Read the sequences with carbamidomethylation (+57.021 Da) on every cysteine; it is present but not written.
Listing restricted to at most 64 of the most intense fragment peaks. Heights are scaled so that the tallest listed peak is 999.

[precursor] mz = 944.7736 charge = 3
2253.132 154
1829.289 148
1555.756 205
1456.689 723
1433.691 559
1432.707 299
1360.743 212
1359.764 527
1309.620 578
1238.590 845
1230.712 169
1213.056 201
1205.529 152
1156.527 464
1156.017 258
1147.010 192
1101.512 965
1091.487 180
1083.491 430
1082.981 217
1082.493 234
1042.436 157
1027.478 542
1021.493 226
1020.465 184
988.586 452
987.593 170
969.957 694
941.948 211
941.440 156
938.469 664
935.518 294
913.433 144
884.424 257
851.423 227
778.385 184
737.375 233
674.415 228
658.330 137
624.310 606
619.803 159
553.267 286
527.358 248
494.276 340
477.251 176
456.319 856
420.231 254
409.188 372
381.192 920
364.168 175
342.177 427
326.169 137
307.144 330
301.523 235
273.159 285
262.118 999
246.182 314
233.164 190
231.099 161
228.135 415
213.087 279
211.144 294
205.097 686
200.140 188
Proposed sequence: GFGFIEQDGGGPDVFAHYSNIASSGFR
Est. probability: 0.99
Monoisotopic mass: 2831.2940 Da
Precursor mass error: +1.8 ppm
Cleavages seen: 18 of 26
Organism: Streptomyces peucetius
Measured neutral mass: 2831.299 Da
Order not shown by the fragments: G1-F2, P12-D13, N20-I21, S23-R27
Assigned peaks: 553.267 -> y(5); 624.310 -> y(6); 851.423 -> y(8); 938.469 -> y(9); 1101.512 -> y(10); 1238.590 -> y(11); 619.803 -> y(11) 2+; 1309.620 -> y(12); 1456.689 -> y(13); 1555.756 -> y(14); 778.385 -> y(14) 2+; 884.424 -> y(16) 2+; 941.440 -> y(18) 2+; 969.957 -> y(19) 2+; 1027.478 -> y(20) 2+; 1091.487 -> y(21) 2+; 1156.017 -> y(22) 2+; 205.097 -> b(2); 262.118 -> b(3); 409.188 -> b(4); 1082.493 -> y(21)-H2O 2+; 1082.981 -> y(21)-NH3 2+; 1147.010 -> y(22)-H2O 2+; 381.192 -> a(4); 200.140 -> int. NI-CO; 213.087 -> int. PD; 228.135 -> int. NI; 941.948 -> y(18) 2+ isotope; 1083.491 -> y(21)-NH3 2+ isotope; 1156.527 -> y(22) 2+ isotope

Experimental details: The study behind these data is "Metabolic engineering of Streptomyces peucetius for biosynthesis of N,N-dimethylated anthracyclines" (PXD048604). The sample was prepared from Streptomyces peucetius subsp. caesius. Protein digestion was performed with trypsin. Fragmentation was carried out by HCD, with Q Exactive HF as the instrument.